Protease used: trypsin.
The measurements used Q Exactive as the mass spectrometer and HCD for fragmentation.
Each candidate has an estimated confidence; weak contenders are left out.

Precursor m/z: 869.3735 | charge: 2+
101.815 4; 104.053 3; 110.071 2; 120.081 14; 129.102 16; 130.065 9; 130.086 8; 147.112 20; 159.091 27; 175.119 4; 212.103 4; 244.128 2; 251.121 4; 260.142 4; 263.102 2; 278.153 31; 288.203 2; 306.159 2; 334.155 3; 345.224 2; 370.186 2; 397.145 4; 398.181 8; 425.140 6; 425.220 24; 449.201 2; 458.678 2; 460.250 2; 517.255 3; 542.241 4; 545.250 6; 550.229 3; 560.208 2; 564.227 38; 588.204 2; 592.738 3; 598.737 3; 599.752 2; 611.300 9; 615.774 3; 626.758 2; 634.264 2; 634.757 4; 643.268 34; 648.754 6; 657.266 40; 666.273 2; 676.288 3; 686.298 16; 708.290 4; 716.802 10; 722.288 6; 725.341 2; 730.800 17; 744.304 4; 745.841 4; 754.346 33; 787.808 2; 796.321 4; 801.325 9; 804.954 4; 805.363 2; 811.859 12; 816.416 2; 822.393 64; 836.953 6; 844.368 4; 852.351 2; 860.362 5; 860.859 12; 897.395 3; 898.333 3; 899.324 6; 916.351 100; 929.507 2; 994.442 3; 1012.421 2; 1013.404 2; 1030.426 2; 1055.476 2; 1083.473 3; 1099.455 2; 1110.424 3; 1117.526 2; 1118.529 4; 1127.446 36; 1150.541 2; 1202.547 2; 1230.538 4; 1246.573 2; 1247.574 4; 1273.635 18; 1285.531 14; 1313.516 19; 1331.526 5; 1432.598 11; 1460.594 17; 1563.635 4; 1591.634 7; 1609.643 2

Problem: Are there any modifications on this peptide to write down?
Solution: Yes, this peptide carries deamidation on N1.

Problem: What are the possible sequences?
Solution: N[Deamidated]DGHYRGDPNWFMK
Confidence: 99%

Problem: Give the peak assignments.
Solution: 104.05 = imm(M); 110.07 = imm(H); 120.08 = imm(F); 129.10 = y1-H2O; 130.09 = y1-NH3; 147.11 = y1; 159.09 = imm(W); 212.10 = int(PN); 260.14 = y2-H2O; 278.15 = y2; 306.16 = int(WF-CO); 334.16 = int(WF); 397.15 = a4; 398.18 = int(PNW); 425.14 = b4; 425.22 = y3; 458.68 = b8++; 545.25 = int(PNWF); 560.21 = a5; 564.23 = b10++; 588.20 = b5; 611.30 = y4; 648.75 = b11-NH3++; 657.27 = b11++; 676.29 = int(PNWFM); 722.29 = b12-NH3++; 725.34 = y5; 730.80 = b12++; 744.30 = b6; 754.35 = y12++; 787.81 = b13-NH3++; 796.32 = b13++; 801.33 = b7; 805.36 = y6-NH3; 811.86 = y13++; 822.39 = y6; 860.36 = precursor-H2O++; 860.86 = precursor-NH3++; 898.33 = b8-H2O; 899.32 = b8-NH3; 916.35 = b8; 994.44 = y8; 1013.40 = b9; 1099.46 = a10; 1110.42 = b10-NH3; 1127.45 = b10; 1150.54 = y9; 1285.53 = a11; 1313.52 = b11; 1432.60 = a12; 1460.59 = b12; 1563.64 = a13; 1591.63 = b13

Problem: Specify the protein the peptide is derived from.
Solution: Transgelin (TAGLN, Q01995), residues 141 to 154.

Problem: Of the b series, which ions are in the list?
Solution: b4, b5, b6, b7, b8, b9, b10, b11, b12 and b13.

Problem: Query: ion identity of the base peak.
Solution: The ion observed at m/z 916.351 is b8. It represents the first 8 residues (NDGHYRGD), charge 1+.